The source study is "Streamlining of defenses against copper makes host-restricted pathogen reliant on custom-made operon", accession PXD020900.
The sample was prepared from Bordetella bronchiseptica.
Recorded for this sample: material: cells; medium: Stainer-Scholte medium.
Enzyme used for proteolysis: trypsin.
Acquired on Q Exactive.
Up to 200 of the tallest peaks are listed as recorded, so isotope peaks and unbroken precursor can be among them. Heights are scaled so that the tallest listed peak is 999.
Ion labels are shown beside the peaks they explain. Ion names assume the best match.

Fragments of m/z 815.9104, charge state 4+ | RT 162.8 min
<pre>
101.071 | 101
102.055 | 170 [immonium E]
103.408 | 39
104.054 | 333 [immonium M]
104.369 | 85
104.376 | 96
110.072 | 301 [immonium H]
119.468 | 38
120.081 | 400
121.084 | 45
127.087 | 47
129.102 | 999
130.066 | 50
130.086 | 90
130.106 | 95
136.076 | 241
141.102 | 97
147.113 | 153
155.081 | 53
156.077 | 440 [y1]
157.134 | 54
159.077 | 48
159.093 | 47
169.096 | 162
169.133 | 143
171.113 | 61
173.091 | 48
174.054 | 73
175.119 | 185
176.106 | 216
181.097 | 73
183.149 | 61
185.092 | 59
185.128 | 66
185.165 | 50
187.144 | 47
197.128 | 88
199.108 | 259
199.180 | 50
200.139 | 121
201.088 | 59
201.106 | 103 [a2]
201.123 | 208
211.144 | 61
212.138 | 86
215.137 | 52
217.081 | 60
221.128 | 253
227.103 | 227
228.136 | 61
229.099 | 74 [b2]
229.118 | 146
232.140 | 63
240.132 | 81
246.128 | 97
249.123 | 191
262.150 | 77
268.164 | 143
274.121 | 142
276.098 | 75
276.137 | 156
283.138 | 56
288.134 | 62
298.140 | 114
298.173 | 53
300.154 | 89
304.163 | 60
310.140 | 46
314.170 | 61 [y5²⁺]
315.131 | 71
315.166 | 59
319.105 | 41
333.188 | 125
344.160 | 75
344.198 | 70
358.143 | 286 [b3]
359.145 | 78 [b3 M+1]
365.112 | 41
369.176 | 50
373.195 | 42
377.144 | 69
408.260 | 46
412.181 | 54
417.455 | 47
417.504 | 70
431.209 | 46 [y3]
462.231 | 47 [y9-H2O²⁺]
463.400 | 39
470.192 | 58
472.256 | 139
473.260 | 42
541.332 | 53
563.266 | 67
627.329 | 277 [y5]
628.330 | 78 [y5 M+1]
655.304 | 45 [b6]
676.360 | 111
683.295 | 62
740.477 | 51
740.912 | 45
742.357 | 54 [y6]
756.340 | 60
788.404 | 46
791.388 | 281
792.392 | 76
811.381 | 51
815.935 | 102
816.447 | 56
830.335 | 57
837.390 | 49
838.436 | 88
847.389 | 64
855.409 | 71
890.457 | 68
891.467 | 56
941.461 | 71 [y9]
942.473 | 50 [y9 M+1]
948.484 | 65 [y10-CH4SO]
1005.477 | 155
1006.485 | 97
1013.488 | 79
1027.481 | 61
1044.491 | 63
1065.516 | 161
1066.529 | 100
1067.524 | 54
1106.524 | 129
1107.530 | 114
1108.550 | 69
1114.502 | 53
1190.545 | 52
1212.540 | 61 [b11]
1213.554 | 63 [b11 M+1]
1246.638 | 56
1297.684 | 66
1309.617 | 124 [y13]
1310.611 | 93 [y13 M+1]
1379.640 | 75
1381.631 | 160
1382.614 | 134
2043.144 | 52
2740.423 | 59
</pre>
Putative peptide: MPEPLSEEEAVKEAIVAKPAEAGAADPVM[+15.9949]KH 90%
Modified residues: oxidation on M29 | Chemical formula: C141H230N36O48S2 | Bond coverage: 10 of 30 | From protein: Lon protease (lon_2, A0ABR4R9Y2) | Measured neutral mass: 3259.612 Da